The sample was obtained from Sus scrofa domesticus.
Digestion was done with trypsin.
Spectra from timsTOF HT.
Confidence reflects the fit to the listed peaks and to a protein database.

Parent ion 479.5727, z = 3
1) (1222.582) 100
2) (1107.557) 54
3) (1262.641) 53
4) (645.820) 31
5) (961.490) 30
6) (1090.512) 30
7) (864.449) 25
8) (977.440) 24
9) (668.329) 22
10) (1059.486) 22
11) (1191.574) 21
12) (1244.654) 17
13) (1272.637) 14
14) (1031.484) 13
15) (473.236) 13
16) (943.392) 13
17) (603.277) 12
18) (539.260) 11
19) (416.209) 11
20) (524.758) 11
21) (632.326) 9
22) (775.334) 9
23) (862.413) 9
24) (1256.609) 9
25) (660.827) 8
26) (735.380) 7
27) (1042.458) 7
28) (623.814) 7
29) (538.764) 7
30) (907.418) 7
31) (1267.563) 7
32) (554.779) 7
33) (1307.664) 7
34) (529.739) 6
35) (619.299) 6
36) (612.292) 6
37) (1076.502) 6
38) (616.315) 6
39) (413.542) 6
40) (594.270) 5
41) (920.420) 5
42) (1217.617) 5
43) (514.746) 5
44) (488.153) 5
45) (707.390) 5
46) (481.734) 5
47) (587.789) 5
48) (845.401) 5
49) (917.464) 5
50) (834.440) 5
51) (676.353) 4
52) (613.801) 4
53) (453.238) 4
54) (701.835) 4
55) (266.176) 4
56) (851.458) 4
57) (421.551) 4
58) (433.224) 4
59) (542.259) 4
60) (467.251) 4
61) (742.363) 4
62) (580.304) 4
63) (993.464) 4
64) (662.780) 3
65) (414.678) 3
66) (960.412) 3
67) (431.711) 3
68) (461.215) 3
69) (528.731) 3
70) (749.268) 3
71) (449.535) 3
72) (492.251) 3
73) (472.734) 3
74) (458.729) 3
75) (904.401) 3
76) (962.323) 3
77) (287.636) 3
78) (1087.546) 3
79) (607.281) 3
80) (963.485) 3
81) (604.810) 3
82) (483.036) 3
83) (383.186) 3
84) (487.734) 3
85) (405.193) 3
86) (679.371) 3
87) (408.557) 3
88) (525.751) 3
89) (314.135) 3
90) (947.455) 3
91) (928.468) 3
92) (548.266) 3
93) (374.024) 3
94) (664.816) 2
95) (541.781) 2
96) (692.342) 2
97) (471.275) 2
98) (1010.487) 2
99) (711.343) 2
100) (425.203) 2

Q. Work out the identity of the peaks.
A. 542.26 y5-NH3; 587.79 b11-NH3 2+; 603.28 y11-NH3 2+; 616.32 y6; 645.82 b12 2+; 668.33 y12 2+; 864.45 y8-NH3; 993.46 y9-NH3; 1010.49 y9; 1090.51 y10-NH3; 1107.56 y10; 1191.57 b11; 1222.58 y11; 1272.64 b12-H2O

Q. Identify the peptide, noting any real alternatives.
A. TLDPEHKGQQGVQ
Estimated probability: 90%